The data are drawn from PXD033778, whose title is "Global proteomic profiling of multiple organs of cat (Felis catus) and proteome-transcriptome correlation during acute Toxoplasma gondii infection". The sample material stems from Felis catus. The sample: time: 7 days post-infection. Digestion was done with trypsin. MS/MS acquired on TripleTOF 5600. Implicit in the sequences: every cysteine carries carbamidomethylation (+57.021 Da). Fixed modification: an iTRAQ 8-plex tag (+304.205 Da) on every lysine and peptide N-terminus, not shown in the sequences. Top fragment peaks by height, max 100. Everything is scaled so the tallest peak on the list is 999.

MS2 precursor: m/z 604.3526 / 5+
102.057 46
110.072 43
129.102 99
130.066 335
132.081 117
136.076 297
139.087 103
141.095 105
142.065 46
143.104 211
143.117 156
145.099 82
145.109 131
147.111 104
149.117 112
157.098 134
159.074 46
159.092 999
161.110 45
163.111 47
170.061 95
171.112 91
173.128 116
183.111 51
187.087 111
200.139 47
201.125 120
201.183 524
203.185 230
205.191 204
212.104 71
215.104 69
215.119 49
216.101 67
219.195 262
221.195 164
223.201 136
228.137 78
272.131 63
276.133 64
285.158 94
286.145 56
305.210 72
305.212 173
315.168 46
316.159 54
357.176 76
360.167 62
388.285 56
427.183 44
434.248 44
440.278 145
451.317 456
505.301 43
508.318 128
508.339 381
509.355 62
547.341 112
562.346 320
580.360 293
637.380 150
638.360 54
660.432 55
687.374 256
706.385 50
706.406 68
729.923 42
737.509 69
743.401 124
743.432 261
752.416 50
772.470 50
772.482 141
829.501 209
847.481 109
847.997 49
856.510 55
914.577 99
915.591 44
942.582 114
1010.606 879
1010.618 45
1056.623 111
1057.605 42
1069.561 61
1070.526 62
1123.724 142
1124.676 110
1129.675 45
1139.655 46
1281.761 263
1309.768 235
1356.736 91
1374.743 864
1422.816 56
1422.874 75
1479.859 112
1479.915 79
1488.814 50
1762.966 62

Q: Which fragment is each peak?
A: 159.092 -> imm. W, 1010.606 -> b4, 451.317 -> y1, 562.346 -> b5^2, 136.076 -> imm. Y, 580.360 -> y2, 743.432 -> y3, 1309.768 -> b6, 305.212 -> tag ion, 1479.859 -> b8, 847.481 -> b10^2, 357.176 -> internal DALG, 1422.874 -> b7, 737.509 -> b1, 856.510 -> y4, 1129.675 -> b16-NH3^2

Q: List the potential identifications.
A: KGTDLWLGVDALGLNIYEK 0.99

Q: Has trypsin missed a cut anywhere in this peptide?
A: n = 1; after K1.

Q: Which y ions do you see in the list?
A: y1, y2, y3 and y4.